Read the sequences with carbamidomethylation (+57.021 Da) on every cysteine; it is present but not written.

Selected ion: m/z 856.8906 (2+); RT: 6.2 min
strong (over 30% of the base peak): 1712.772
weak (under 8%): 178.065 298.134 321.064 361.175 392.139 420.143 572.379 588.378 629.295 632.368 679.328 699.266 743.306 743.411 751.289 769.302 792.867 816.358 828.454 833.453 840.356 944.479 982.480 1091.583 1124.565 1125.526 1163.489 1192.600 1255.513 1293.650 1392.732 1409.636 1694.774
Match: CCVTTFKHEGTSTGK (90%)
Mods: only the fixed ones
Elemental formula: C70H113N21O25S2
Precursor mass error: +0.5 ppm
Cleavages seen: 6 of 14
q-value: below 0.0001
Order taken from the database: T5-F6, K7-H8, G10-K15
Ion assignments:
321.06  b2
392.14  a3
420.14  b3
679.33  y7
751.29  b6-H2O
769.30  b6
944.48  y9
1163.49  b9
1192.60  y11
1293.65  y12
1392.73  y13
1712.77  p

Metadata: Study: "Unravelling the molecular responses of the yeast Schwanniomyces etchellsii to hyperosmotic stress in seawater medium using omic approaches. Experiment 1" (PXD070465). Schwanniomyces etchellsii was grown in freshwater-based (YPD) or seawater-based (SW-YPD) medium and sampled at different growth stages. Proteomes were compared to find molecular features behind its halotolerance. Experimental condition: organism: Schwanniomyces etchellsii; strain: CECT 11406; material: yeast cells. The enzyme used for digestion was trypsin. Instrument: TripleTOF 6600+.